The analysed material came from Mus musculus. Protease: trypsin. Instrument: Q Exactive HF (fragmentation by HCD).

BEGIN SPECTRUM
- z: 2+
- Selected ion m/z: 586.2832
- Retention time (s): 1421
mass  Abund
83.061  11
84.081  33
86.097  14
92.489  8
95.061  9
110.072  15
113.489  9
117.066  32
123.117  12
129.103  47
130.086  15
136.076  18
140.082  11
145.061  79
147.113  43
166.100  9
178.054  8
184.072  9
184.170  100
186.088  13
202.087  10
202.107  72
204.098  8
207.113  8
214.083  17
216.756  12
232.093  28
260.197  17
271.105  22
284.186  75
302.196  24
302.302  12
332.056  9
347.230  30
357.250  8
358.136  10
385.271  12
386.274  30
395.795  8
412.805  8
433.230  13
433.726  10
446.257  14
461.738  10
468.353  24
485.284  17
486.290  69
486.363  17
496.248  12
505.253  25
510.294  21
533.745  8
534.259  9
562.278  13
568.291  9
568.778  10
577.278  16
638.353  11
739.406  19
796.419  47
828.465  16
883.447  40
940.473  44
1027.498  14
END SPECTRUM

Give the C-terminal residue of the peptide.
That is lysine (K).

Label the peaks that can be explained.
ion	m/z
y1 +K	147.113
y2 +L	260.197
y3 +S	347.230
y4 +Y	510.294
y5 +Q	638.353
y6 +T	739.406
y7 +G	796.419
y8 +S	883.447
y9 +G	940.473
y10 +S	1027.498
b2 +SG	145.061
b3 +S	232.093
y1-H2O	129.103
y1-NH3	130.086
y8-H2O(2+)	433.230
y9-H2O(2+)	461.738
y10-H2O(2+)	505.253
y11-NH3(2+)	534.259
b3-H2O	214.083
b4-H2O	271.105
b5-H2O	358.136
a2	117.066
a3	204.098
precursor-H2O(2+)	577.278
Imm-K-NH3	84.081
Imm-L/I	86.097
Imm-Y	136.076

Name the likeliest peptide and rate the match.
SGSGSGTQYSLK
Reliability: 99%
Other candidates: n/a

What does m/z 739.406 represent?
Ion: y6. m/z: 739.406. Corresponds to the last 6 residues (TQYSLK), charge 1+.

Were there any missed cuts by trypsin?
None present.